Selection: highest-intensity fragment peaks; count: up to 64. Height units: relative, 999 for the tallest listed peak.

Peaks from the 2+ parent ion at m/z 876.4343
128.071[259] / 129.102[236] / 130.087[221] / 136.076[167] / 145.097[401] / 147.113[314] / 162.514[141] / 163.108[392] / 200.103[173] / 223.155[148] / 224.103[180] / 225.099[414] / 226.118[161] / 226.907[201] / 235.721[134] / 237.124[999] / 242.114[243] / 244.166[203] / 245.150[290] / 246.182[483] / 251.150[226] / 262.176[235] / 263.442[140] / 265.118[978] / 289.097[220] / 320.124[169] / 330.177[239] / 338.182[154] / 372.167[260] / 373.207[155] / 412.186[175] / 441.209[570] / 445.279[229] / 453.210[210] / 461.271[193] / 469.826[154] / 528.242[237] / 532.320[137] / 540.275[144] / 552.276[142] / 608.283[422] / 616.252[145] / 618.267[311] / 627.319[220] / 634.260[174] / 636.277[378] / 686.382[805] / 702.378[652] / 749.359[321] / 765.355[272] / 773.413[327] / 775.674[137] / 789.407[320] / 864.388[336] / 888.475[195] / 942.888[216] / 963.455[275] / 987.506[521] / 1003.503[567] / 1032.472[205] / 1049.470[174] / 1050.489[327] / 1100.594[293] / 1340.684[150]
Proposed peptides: {"TYFSHIDVSP[Oxidation]GSAQVK": "very low"}
Observed mass: 1750.854 Da
Fragment matches:
ion	m/z
y1 +K	147.113
y2 +V	246.182
y4 +AQ	445.279
y7 +P[Oxidation]GS	702.378
y8 +S	789.407
y9 +V	888.475
y10 +D	1003.503
y12(2+) +HI	627.319
y13 +S	1340.684
b2 +TY	265.118
b3 +F	412.186
b5 +SH	636.277
b6 +I	749.359
b7 +D	864.388
b8 +V	963.455
b9 +S	1050.489
y1-H2O	129.102
y1-NH3	130.087
b5-H2O	618.267
b9-H2O	1032.472
a2	237.124
a5	608.283
int(AQ)	200.103
int(HI-CO)	223.155
int(SH)	225.099
int(HI)	251.150
int(SHI)	338.182
int(FSH)	372.167
int(SHID)	453.210
immonium Y	136.076

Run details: The sample was obtained from Rattus norvegicus. Conditions of this sample: strain: Wistar; material: cerebrospinal fluid extracellular vesicles; extract: size-exclusion EV isolation, RIPA lysis, tryptic digest. Digestion enzyme: trypsin. The experiment used Q Exactive HF-X as its mass spectrometer.